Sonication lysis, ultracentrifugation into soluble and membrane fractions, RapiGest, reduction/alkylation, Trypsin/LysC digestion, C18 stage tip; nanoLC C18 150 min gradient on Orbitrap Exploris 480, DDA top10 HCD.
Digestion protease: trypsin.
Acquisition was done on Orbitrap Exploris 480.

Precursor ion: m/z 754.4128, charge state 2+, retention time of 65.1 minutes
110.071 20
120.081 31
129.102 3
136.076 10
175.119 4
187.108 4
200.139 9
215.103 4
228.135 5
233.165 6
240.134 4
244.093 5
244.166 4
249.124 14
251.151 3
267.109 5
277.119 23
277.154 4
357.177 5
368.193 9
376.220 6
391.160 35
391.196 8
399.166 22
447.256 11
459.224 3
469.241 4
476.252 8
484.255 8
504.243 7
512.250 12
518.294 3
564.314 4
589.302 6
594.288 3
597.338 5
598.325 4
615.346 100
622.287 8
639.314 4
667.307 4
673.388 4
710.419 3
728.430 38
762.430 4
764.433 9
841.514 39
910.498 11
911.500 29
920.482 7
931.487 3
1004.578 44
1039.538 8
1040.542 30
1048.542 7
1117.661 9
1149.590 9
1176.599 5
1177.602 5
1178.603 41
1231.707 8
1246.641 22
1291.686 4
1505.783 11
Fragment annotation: 376.220: y3 +QTK | 447.256: y4 +A | 518.294: y5 +A | 615.346: y6 +P | 728.430: y7 +L | 841.514: y8 +L | 1004.578: y9 +Y | 1117.661: y10 +L | 1231.707: y11 +N | 277.119: b2 +FE | 391.160: b3 +N | 504.243: b4 +L | 667.307: b5 +Y | 129.102: y1-H2O | 597.338: y6-H2O | 598.325: y6-NH3 | 710.419: y7-H2O | 249.124: a2 | 476.252: a4 | 639.314: a5 | 200.139: int. NL-CO | 228.135: int. NL | 240.134: int. PAA | 244.093: int. EN | 277.154: int. LY | 357.177: int. ENL | 368.193: int. PAAQ | 391.196: int. NLY | 469.241: int. PAAQT | 120.081: immonium F | 136.076: immonium Y
Candidate: FENLYLLPAAQTK
ID confidence: 99%
Modifications: none
Precursor mass error: +1.9 ppm
Share of listed intensity explained: 59%